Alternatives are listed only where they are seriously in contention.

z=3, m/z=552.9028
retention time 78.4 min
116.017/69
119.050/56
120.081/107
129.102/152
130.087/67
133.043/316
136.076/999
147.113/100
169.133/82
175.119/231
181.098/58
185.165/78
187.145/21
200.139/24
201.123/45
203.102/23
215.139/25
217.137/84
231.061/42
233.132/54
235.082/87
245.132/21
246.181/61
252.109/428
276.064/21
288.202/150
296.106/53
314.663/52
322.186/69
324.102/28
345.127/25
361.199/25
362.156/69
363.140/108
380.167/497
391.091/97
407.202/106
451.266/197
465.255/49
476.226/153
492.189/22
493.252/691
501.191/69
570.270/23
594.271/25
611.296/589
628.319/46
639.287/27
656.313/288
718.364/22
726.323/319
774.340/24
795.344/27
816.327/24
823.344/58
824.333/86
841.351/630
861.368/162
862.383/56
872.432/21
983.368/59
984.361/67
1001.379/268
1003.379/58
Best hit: NHQLYC[+57.0215]N[+0.9840]DC[+57.0215]YLR
How sure: near certain
PTMs: carbamidomethylation on C6, deamidation on N7 and carbamidomethylation on C9
Molecular formula: C69H101N21O23S2
Calculated mass: 1655.6821 Da
Precursor error: +2.7 ppm
Bond coverage: 10 of 11
From protein: LIM domain only protein 7 (LMO7, Q8WWI1)
Order taken from the database: N1-H2
Marked peaks:
116.017/69 "?"
119.050/56 "?"
120.081/107 "?"
129.102/152 "?"
130.087/67 "?"
133.043/316 "immonium C(cam)"
136.076/999 "immonium Y"
147.113/100 "?"
169.133/82 "?"
175.119/231 "y1+"
181.098/58 "?"
185.165/78 "?"
187.145/21 "?"
200.139/24 "?"
201.123/45 "?"
203.102/23 "?"
215.139/25 "?"
217.137/84 "?"
231.061/42 "int N[+0.9840]D"
233.132/54 "?"
235.082/87 "b2-NH3+"
245.132/21 "?"
246.181/61 "?"
252.109/428 "b2+"
276.064/21 "int C[+57.0215]N[+0.9840]"
288.202/150 "y2+"
296.106/53 "int YC[+57.0215]-CO"
314.663/52 "?"
322.186/69 "?"
324.102/28 "int YC[+57.0215]"
345.127/25 "?"
361.199/25 "?"
362.156/69 "b3-H2O+"
363.140/108 "b3-NH3+"
380.167/497 "b3+"
391.091/97 "int C[+57.0215]N[+0.9840]D"
407.202/106 "?"
451.266/197 "y3+"
465.255/49 "a4+"
476.226/153 "b4-NH3+"
492.189/22 "y7-H2O++"
493.252/691 "b4+"
501.191/69 "y7++"
570.270/23 "?"
594.271/25 "y4-NH3+"
611.296/589 "y4+"
628.319/46 "a5+"
639.287/27 "b5-NH3+"
656.313/288 "b5+"
718.364/22 "?"
726.323/319 "y5+"
774.340/24 "?"
795.344/27 "?"
816.327/24 "?"
823.344/58 "y6-H2O+"
824.333/86 "?"
841.351/630 "y6+"
861.368/162 "?"
862.383/56 "?"
872.432/21 "?"
983.368/59 "y7-H2O+"
984.361/67 "y7-NH3+"
1001.379/268 "y7+"
1003.379/58 "?"

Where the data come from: The sample was sourced from Homo sapiens. Conditions of this sample: strain: LoVo. Proteins were digested with trypsin. Fragmentation used: HCD.